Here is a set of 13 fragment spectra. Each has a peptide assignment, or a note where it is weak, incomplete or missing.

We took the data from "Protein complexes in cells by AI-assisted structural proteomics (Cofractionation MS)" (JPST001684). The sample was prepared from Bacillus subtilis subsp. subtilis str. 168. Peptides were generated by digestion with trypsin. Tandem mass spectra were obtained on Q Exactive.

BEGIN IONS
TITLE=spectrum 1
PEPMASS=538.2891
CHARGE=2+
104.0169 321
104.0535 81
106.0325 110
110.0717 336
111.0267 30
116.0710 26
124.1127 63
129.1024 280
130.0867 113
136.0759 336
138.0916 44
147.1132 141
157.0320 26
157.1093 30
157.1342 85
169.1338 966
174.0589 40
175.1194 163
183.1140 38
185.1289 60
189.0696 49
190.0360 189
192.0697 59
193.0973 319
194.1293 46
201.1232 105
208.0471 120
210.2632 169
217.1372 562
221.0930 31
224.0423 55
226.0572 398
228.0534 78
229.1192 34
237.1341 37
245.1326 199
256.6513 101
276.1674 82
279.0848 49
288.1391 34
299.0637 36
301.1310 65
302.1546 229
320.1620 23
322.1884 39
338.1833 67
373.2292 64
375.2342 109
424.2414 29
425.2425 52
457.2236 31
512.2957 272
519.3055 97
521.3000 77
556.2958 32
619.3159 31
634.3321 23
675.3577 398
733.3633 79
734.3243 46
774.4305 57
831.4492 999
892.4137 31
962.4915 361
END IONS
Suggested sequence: LMGVYHVTR
Probability: 0.99
PTMs: none | Bond coverage: 8 of 8 | Protein's organism: Bacillus subtilis | Residues the ladder does not order: none
Annotated peaks: 104.0535 -> imm(M), 110.0717 -> imm(H), 136.0759 -> imm(Y), 157.1093 -> y1-H2O+, 175.1194 -> y1+, 183.1140 -> int(VT-H2O), 189.0696 -> int(MG), 201.1232 -> int(VT), 217.1372 -> a2+, 237.1341 -> int(HV), 245.1326 -> b2+, 256.6513 -> y4++, 276.1674 -> y2+, 288.1391 -> int(MGV), 301.1310 -> int(YH), 302.1546 -> b3+, 320.1620 -> int(GVY), 338.1833 -> y5++, 375.2342 -> y3+, 457.2236 -> int(GVYH), 512.2957 -> y4+, 675.3577 -> y5+, 774.4305 -> y6+, 831.4492 -> y7+, 962.4915 -> y8+

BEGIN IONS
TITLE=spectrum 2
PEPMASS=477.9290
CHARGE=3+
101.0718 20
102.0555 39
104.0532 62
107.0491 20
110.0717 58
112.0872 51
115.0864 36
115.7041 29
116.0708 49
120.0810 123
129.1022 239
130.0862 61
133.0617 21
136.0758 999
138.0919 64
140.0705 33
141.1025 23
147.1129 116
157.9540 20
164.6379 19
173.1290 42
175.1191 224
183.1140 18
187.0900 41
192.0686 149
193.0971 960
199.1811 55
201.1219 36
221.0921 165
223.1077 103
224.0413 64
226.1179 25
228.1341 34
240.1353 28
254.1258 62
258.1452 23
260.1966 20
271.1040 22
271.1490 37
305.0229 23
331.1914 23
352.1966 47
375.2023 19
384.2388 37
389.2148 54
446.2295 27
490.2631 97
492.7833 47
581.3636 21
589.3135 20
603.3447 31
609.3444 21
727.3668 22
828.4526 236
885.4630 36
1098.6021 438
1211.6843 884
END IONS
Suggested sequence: GYLNRPQLTAE(+14.02)R
Probability: 0.85
PTMs: methylation on E11 | Bond coverage: 8 of 11 | Protein's organism: Bacillus subtilis | Residues the ladder does not order: G1-Y2, P6-Q7, A10-E11
Annotated peaks: 101.0718 -> imm(Q), 112.0872 -> imm(R-NH3), 136.0758 -> imm(Y), 175.1191 -> y1+, 193.0971 -> a2+, 221.0921 -> b2+, 226.1179 -> int(PQ), 228.1341 -> int(LN), 271.1490 -> int(NR), 384.2388 -> int(LNR), 389.2148 -> y3+, 490.2631 -> y4+, 492.7833 -> y8++, 603.3447 -> y5+, 828.4526 -> y7+, 1098.6021 -> y9+, 1211.6843 -> y10+

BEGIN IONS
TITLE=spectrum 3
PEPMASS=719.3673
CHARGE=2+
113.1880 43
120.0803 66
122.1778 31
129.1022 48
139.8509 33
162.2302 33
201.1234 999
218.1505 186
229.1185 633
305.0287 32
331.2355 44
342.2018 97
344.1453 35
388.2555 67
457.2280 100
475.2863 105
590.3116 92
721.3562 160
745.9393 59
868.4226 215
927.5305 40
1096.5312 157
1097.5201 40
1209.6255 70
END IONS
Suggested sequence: not identified

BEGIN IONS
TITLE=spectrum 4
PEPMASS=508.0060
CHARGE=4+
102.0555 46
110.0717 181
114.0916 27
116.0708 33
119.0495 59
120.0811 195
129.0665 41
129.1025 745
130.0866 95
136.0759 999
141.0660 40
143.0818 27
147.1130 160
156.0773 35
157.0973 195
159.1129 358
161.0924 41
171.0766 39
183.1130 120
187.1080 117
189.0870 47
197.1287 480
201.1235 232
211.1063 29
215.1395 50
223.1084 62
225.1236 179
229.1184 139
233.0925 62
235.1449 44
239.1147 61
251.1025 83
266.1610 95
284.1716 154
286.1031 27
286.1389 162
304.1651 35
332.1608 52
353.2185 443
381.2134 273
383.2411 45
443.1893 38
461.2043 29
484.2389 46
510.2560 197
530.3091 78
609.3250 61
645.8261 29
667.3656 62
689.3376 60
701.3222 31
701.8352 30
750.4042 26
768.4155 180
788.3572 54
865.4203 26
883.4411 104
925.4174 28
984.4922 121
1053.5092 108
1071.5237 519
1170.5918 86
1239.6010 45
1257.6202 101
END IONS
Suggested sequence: ELGVEVYS(-18.01)VSTDTHFVHK
Probability: 0.55
Alternatives: ELGVE(-18.01)VYSVSTDTHFVHK, 0.20; E(-18.01)LGVEVYSVSTDTHFVHK, 0.10
The site of the modification is ambiguous.
Annotated peaks (best match): 102.0555 -> a1+, 110.0717 -> imm(H), 120.0811 -> imm(F), 129.1025 -> y1-H2O+, 130.0866 -> y1-NH3+, 136.0759 -> imm(Y), 147.1130 -> y1+, 157.0973 -> int(GV), 159.1129 -> int(VS-CO), 161.0924 -> int(ST-CO), 171.0766 -> int(ST-H2O), 187.1080 -> int(VS), 189.0870 -> int(ST), 201.1235 -> int(VE-CO), 211.1063 -> int(VE-H2O), 215.1395 -> a2+, 225.1236 -> b2-H2O+, 229.1184 -> int(VE), 233.0925 -> int(YS(-18.01)), 239.1147 -> int(TH), 266.1610 -> y2-H2O+, 284.1716 -> y2+, 286.1389 -> int(GVE), 332.1608 -> int(VYS(-18.01)), 381.2134 -> b4-H2O+, 383.2411 -> y3+, 461.2043 -> int(EVYS(-18.01)), 484.2389 -> y8-NH3++, 510.2560 -> b5-H2O+, 530.3091 -> y4+, 609.3250 -> b6-H2O+, 667.3656 -> y5+, 701.8352 -> y12++, 750.4042 -> y6-H2O+, 768.4155 -> y6+, 883.4411 -> y7+, 984.4922 -> y8+, 1053.5092 -> y9-H2O+, 1071.5237 -> y9+, 1170.5918 -> y10+, 1239.6010 -> y11+

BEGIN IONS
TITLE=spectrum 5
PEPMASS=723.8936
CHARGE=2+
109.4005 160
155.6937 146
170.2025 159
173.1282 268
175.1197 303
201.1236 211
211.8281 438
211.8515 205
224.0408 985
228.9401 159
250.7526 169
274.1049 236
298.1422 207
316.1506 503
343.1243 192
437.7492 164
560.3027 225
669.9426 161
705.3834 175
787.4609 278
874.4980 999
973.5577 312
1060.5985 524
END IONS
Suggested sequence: LSDASVSKVE(+14.02)IER
Probability: 0.45
Alternatives: LSDASVSKVEIE(+14.02)R, 0.45
The site of the modification is ambiguous.
Protein's organism: Bacillus subtilis
Annotated peaks (best match): 173.1282 -> a2+, 175.1197 -> y1+, 201.1236 -> b2+, 274.1049 -> int(SDA), 298.1422 -> b3-H2O+, 316.1506 -> b3+, 437.7492 -> y7++, 560.3027 -> y4+, 787.4609 -> y6+, 874.4980 -> y7+, 973.5577 -> y8+, 1060.5985 -> y9+

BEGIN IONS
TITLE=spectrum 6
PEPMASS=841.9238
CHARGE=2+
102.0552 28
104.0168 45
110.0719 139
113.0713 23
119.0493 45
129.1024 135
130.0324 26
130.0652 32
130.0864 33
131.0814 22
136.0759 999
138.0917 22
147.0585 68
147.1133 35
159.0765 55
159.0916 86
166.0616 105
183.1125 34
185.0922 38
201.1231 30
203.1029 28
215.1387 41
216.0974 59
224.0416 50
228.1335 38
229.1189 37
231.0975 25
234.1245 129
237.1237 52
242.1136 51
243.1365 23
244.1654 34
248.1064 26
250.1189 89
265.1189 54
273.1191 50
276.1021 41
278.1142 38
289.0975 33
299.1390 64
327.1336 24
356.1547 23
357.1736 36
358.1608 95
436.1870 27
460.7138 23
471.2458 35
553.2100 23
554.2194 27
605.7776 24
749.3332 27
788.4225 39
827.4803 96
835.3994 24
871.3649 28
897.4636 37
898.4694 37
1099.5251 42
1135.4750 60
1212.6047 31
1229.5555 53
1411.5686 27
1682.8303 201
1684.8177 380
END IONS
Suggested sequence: LN(+0.98)ELLSDPEVVNDPK
Probability: 0.65
Annotated peaks: 102.0552 -> imm(E), 129.1024 -> y1-H2O+, 130.0864 -> y1-NH3+, 147.1133 -> y1+, 201.1231 -> a2+, 229.1189 -> b2+, 244.1654 -> y2+, 358.1608 -> b3+, 471.2458 -> b4+, 897.4636 -> y8+, 898.4694 -> y8+ M+1, 1099.5251 -> y10+, 1212.6047 -> y11+

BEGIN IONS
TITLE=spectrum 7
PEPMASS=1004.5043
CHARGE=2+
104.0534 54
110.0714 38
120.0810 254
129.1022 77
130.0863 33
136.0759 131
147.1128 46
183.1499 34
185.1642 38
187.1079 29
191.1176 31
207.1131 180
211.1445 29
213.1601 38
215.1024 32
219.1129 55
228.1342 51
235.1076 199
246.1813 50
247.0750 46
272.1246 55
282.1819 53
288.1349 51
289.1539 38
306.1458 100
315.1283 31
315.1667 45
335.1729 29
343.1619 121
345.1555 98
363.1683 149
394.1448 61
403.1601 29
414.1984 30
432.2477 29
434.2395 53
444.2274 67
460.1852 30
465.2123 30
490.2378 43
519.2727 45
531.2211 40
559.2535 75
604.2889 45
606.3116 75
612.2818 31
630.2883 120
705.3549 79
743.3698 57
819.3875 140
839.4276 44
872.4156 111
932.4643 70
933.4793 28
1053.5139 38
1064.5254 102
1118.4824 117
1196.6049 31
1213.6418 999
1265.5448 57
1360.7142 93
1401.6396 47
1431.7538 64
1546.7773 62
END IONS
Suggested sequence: no confident match

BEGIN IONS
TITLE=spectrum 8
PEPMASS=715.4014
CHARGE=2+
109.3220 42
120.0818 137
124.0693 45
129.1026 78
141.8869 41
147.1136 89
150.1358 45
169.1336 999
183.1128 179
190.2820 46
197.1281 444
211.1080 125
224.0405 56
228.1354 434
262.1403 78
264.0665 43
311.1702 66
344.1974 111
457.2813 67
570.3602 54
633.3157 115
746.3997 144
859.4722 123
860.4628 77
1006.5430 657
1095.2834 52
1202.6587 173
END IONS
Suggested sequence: unassigned

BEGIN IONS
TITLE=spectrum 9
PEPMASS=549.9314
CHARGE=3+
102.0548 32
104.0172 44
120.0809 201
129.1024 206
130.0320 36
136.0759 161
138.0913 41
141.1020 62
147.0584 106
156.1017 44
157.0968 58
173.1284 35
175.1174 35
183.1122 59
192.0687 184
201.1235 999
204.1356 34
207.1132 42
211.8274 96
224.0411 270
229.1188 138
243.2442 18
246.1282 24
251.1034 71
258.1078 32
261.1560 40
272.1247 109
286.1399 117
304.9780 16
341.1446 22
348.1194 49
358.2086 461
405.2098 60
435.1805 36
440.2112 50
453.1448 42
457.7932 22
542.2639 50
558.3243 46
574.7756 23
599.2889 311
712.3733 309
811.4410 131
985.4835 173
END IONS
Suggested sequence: DLGVDYC[+71.0371]VIGHSE[+14.0157]R
Probability: 0.40
Annotated peaks: 129.1024 -> int(GV-CO), 136.0759 -> imm(Y), 157.0968 -> int(GV), 175.1174 -> y1+, 201.1235 -> a2+, 229.1188 -> b2+, 272.1247 -> int(GVD), 286.1399 -> b3+, 405.2098 -> y3+, 453.1448 -> int(DYC[+71.0371]), 542.2639 -> y4+, 574.7756 -> y9++, 599.2889 -> y5+, 712.3733 -> y6+, 811.4410 -> y7+, 985.4835 -> y8+

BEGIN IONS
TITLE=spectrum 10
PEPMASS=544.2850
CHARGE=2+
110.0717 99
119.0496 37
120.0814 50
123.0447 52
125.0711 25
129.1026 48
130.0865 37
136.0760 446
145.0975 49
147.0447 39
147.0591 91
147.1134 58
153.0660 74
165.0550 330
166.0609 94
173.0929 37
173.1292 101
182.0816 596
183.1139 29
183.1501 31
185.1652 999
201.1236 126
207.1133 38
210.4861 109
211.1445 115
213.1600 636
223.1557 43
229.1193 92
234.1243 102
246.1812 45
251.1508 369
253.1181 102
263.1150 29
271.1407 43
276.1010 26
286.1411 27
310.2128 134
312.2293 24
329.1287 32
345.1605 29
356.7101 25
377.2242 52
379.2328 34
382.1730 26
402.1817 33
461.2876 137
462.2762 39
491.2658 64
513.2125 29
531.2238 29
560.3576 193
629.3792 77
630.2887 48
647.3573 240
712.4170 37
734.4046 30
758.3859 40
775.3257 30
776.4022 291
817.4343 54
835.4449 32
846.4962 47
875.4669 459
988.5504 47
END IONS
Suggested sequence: LHPLVC[+71.0371]TAY
Probability: 0.85
Protein's organism: Bacillus subtilis
Annotated peaks: 110.0717 -> imm(H), 136.0760 -> imm(Y), 182.0816 -> y1+, 223.1557 -> a2+, 251.1508 -> b2+, 253.1181 -> y2+, 310.2128 -> int(PLV), 461.2876 -> b4+, 560.3576 -> b5+, 734.4046 -> b6+, 817.4343 -> b7-H2O+, 835.4449 -> b7+

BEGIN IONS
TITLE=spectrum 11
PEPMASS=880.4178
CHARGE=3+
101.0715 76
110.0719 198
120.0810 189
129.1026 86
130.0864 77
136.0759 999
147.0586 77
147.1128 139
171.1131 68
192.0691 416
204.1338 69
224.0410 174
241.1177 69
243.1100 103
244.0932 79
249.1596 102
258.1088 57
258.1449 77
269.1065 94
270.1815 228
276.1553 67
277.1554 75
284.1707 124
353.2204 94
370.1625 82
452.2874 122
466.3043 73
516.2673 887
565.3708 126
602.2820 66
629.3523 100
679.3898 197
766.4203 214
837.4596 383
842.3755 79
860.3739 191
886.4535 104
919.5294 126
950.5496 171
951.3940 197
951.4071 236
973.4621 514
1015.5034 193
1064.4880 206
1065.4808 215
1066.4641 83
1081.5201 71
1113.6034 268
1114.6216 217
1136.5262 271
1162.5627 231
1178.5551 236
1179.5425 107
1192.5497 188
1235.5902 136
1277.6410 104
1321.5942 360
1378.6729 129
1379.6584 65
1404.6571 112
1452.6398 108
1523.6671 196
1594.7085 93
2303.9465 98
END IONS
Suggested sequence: MHGLGNSYIYVNQFEEQLPE(+14.02)EK
Probability: 0.85
PTMs: methylation on E20 | Bond coverage: 12 of 21 | Protein's organism: Bacillus subtilis | Residues the ladder does not order: M1-H2, G3-Y8, N12-Q13, E16-Q17, P19-E20
Annotated peaks: 101.0715 -> imm(Q), 110.0719 -> imm(H), 120.0810 -> imm(F), 129.1026 -> y1-H2O+, 130.0864 -> y1-NH3+, 136.0759 -> imm(Y), 147.1128 -> y1+, 171.1131 -> int(GL), 241.1177 -> int(PE(+14.02)), 243.1100 -> int(NQ), 249.1596 -> int(YI-CO), 258.1088 -> int(EQ), 258.1449 -> y2-H2O+, 269.1065 -> b2+, 276.1553 -> y2+, 277.1554 -> int(YI), 370.1625 -> int(PE(+14.02)E), 516.2673 -> y4+, 629.3523 -> y5+, 860.3739 -> b8+, 886.4535 -> y7+, 973.4621 -> b9+, 1015.5034 -> y8+, 1136.5262 -> b10+, 1162.5627 -> y9+, 1235.5902 -> b11+, 1404.6571 -> y11+

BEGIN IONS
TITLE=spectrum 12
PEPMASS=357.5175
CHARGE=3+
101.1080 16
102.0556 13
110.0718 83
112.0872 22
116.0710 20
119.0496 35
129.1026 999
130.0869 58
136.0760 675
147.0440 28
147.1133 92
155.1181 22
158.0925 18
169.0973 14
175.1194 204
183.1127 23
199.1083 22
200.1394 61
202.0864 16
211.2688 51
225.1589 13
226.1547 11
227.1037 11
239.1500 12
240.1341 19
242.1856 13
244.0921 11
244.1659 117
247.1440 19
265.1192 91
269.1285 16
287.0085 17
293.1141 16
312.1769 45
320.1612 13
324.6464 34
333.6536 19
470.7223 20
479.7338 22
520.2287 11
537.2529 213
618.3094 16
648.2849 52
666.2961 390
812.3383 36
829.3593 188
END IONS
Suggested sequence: LKYEN(-17.03)GAHR
Probability: 0.70
Annotated peaks: 101.1080 -> imm(K), 102.0556 -> imm(E), 110.0718 -> imm(H), 112.0872 -> imm(R-NH3), 136.0760 -> imm(Y), 158.0925 -> y1-NH3+, 175.1194 -> y1+, 225.1589 -> b2-NH3+, 242.1856 -> b2+, 265.1192 -> int(YE-CO), 269.1285 -> y5++, 293.1141 -> int(YE), 312.1769 -> y2+, 324.6464 -> y6-H2O++, 333.6536 -> y6++, 470.7223 -> y8-NH3++, 520.2287 -> y5-NH3+, 537.2529 -> y5+, 648.2849 -> y6-H2O+, 666.2961 -> y6+, 812.3383 -> y7-NH3+, 829.3593 -> y7+

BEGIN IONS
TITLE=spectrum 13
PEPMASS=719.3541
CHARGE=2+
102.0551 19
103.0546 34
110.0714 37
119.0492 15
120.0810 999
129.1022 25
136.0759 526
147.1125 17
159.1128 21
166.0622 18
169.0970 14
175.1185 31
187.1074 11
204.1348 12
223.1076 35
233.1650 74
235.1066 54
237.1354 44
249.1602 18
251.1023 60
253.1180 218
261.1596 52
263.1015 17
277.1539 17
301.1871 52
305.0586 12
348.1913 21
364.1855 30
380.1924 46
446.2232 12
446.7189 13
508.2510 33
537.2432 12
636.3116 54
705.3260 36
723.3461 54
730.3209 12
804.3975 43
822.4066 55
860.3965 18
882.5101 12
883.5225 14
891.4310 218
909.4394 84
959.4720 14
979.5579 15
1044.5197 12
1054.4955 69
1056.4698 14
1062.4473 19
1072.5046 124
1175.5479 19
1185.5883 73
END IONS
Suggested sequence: VHE(+14.02)QQSVSYLFS
Probability: 0.90
PTMs: methylation on E3 | Bond coverage: 9 of 11 | Protein's organism: Bacillus subtilis | Residues the ladder does not order: V1-H2, F11-S12
Annotated peaks: 110.0714 -> imm(H), 120.0810 -> imm(F), 136.0759 -> imm(Y), 159.1128 -> int(SV-CO), 169.0970 -> int(SV-H2O), 187.1074 -> int(SV), 223.1076 -> int(SY-CO), 233.1650 -> int(LF-CO), 235.1066 -> y2-H2O+, 237.1354 -> b2+, 249.1602 -> int(YL-CO), 251.1023 -> int(SY), 253.1180 -> y2+, 261.1596 -> int(LF), 277.1539 -> int(YL), 348.1913 -> y3-H2O+, 364.1855 -> int(SYL), 380.1924 -> b3+, 446.2232 -> b8-H2O++, 508.2510 -> b4+, 537.2432 -> int(HE(+14.02)QQ), 636.3116 -> b5+, 705.3260 -> b6-H2O+, 723.3461 -> b6+, 804.3975 -> b7-H2O+, 822.4066 -> b7+, 891.4310 -> b8-H2O+, 909.4394 -> b8+, 1054.4955 -> b9-H2O+, 1072.5046 -> b9+, 1185.5883 -> b10+